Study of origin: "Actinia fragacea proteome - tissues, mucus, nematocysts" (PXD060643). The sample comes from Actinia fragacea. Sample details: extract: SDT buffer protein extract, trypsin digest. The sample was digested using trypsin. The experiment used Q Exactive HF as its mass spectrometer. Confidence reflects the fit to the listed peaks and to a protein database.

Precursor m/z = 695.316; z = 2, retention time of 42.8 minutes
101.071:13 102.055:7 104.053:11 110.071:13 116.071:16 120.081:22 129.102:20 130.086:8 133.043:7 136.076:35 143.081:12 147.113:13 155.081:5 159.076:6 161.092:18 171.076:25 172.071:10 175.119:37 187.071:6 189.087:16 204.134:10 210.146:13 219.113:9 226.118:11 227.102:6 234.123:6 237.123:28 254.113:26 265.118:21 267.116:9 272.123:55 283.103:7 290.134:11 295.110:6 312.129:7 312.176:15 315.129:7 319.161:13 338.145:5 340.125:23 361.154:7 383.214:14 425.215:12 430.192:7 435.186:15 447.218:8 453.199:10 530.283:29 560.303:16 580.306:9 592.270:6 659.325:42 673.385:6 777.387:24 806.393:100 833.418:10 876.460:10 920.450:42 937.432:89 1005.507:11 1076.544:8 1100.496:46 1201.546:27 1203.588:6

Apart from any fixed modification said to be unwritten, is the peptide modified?
No, none to report.

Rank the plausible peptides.
1. STTYMFEFAHR: 99%

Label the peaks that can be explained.
175.119 → y1
312.176 → y2
383.214 → y3
530.283 → y4
659.325 → y5
806.393 → y6
937.432 → y7
1100.496 → y8
1201.546 → y9
189.087 → b2
290.134 → b3
453.199 → b4
592.270 → y9-18(2+)
171.076 → b2-18
272.123 → b3-18
435.186 → b4-18
161.092 → a2
219.113 → int. FA
237.123 → int. TY-28
265.118 → int. TY
267.116 → int. YM-28
295.110 → int. YM
102.055 → immonium E
104.053 → immonium M
110.071 → immonium H
120.081 → immonium F
136.076 → immonium Y

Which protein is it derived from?
Cholinesterase 1-like (LOC116287350, A0A6P8HBL6, Actinia tenebrosa), residues 436 to 446.

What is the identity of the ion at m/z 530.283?
Assignment for m/z 530.283: y4, i.e. the last 4 residues (FAHR), charge 1+.

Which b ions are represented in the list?
b2, b3 and b4.

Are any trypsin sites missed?
No missed sites.